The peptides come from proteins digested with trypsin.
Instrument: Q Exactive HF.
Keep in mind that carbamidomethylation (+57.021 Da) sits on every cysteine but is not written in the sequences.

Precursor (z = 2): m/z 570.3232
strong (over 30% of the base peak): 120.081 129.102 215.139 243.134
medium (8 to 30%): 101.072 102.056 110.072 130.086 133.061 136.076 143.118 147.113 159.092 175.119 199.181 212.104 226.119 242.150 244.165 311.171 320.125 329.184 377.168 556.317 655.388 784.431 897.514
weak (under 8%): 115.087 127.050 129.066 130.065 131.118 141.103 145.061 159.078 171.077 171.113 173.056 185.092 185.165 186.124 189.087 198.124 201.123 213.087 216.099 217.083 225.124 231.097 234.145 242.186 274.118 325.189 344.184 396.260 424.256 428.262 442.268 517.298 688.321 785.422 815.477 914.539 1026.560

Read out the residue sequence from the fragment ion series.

The precursor sits at m/z 570.3232 with charge 2+, so the neutral mass is 1138.632 Da.

y ions read from the C-terminal end; the starting point is water plus a proton (19.018):
y1 175.119: +156.101 = R
y(n) 428.262: +253.143 = possibly P + R
y(n) 556.317: +128.055 = Q
y(n) 655.388: +99.071 = V
y(n) 784.431: +129.043 = E
y(n) 897.514: +113.083 = L/I
y(n) 1026.560: +129.046 = E
How far from the last y ion to MH+? 113.08 = L/I

Reading, N- to C-terminus: LELEVQ[253.143]R (unresolved stretches are given as masses). Mass does not tell L from I, so L stands for either.

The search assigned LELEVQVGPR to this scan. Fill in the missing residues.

253.143 = VGP (calculated 253.143)
The peptide's calculated mass is 1138.635 Da.

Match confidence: 99%
Assignments: 101.072 imm. Q | 102.056 imm. E | 175.119 y1 | 215.139 a2 | 225.124 b2-18 | 243.134 b2 | 428.262 y4 | 556.317 y5 | 655.388 y6 | 784.431 y7 | 897.514 y8 | 1026.560 y9